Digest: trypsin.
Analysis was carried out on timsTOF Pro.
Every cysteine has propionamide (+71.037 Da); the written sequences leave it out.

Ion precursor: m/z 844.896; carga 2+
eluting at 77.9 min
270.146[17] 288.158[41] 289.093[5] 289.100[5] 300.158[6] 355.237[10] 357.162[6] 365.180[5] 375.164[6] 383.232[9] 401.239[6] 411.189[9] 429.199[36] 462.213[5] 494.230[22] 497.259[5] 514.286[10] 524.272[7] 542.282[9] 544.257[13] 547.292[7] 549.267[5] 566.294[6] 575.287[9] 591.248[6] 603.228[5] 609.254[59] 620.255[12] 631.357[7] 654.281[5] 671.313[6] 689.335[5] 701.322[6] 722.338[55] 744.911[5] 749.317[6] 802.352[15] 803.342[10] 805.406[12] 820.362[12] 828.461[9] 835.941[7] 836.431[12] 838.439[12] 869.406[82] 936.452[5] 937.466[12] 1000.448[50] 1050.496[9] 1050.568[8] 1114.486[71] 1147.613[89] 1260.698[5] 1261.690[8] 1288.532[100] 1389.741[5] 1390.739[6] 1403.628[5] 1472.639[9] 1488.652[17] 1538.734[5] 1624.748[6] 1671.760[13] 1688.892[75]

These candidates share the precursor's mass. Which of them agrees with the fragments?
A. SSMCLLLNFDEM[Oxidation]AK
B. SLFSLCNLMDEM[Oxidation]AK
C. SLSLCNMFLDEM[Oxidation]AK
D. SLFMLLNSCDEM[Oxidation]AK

Answer: C
Totals of matched b and y ions: 3 for A, 4 for B, 15 for C and 4 for D.

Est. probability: 99%
Fragment ions:
y3	365.180
y4	494.230
y5	609.254
y6	722.338
y7	869.406
y8	1000.448
y9	1114.486
y10	1288.532
y11++	701.322
y12	1488.652
b3	288.158
b4	401.239
b5	575.287
b6	689.335
b7	820.362
y5-H2O	591.248
y7-CH4SO	805.406
y8-CH4SO	936.452
y9-CH4SO	1050.496
b3-H2O	270.146
b4-H2O	383.232
b6-H2O	671.313
b7-H2O	802.352
b7-NH3	803.342
a5	547.292